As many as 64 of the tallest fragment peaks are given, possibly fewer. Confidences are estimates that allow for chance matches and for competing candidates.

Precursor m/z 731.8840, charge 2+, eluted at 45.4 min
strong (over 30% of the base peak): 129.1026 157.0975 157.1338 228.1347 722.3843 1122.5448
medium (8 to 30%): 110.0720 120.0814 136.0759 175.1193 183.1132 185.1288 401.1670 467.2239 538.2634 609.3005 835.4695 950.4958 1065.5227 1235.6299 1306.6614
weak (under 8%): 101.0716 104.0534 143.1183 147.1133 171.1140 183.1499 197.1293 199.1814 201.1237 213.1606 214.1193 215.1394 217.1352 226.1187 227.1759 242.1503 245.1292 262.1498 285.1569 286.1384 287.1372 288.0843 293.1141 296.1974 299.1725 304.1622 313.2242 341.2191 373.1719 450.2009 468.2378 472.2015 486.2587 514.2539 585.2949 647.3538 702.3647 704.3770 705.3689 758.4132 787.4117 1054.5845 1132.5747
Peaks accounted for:
m/z 175.1193: y(1)+ +R
m/z 304.1622: y(2)+ +E
m/z 467.2239: y(3)+ +Y
m/z 538.2634: y(4)+ +A
m/z 609.3005: y(5)+ +A
m/z 722.3843: y(6)+ +L
m/z 835.4695: y(7)+ +I
m/z 950.4958: y(8)+ +D
m/z 1065.5227: y(9)+ +D
m/z 1122.5448: y(10)+ +G
m/z 1235.6299: y(11)+ +I
m/z 1306.6614: y(12)+ +A
m/z 157.0975: b(2)+ +GV
m/z 228.1347: b(3)+ +A
m/z 341.2191: b(4)+ +I
m/z 287.1372: y(2)-NH3+
m/z 450.2009: y(3)-NH3+
m/z 704.3770: y(6)-H2O+
m/z 129.1026: a(2)+
m/z 313.2242: a(4)+
m/z 143.1183: int. VA-CO
m/z 157.1338: int. AI-CO
m/z 171.1140: int. VA
m/z 185.1288: int. AI
m/z 199.1814: int. IL-CO
m/z 227.1759: int. IL
m/z 242.1503: int. AIG
m/z 286.1384: int. IGD
m/z 288.0843: int. GDD
m/z 293.1141: int. YE
m/z 401.1670: int. IGDD
m/z 136.0759: Y immonium
Top candidate: GVAIGDDILAAYER (confidence 0.99)
Mods: none
Elemental formula: C64H103N17O22
Theoretical neutral mass: 1461.7464 Da
Error: +4.8 ppm
Order not fixed by the main ion series: G1-V2

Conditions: enzyme=trypsin. Measured on Q Exactive.